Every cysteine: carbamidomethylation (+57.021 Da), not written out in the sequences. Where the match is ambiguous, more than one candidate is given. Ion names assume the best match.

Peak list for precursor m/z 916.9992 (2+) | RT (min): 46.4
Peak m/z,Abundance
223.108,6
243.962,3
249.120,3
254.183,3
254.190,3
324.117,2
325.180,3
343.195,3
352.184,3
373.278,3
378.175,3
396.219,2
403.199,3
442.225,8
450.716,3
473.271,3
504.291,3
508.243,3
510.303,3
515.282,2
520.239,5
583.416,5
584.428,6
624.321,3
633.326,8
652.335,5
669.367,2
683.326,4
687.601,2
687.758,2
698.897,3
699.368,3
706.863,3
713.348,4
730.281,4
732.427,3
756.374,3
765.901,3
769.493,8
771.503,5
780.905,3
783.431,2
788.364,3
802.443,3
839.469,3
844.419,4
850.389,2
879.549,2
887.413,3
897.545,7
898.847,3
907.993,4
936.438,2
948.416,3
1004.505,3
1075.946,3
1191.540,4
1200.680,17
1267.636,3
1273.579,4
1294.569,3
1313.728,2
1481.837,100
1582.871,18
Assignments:
ion	m/z
y(3)	373.278
y(5)	583.416
y(6)	769.493
y(7)	897.545
y(10)	1200.680
y(11)	1313.728
y(13)	1481.837
y(14)	1582.871
b(5)	520.239
b(6)	633.326
b(9)	936.438
y(13)-H2O^2+	732.427
y(14)-NH3^2+	783.431
a(2)	223.108
p-H2O^2+	907.993
int. WPIL	510.303
Top candidate: SYTPAIDTSQWPILLK (prob. 98%)
Formula: C86H133N19O25
Precursor error: +6.5 ppm
Share of listed intensity explained: 56%
Peptide ends: one end was not made by the enzyme
Residues whose order the peaks leave open: S1-Y2, P4-A5, D7-S9, P12-I13, L14-K16

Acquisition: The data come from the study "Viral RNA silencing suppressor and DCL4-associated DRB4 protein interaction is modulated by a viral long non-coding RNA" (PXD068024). Organism(s): Nicotiana benthamiana. Experimental condition: material: leaf; treatment: TurboID-EYFP-p14 (bait); extract: streptavidin enrichment of biotinylated proteins; dose: 200 µM biotin; time: 40 h post-infiltration plus 6 h biotin; method: timsTOF Pro 2, DDA. Proteins were digested with trypsin.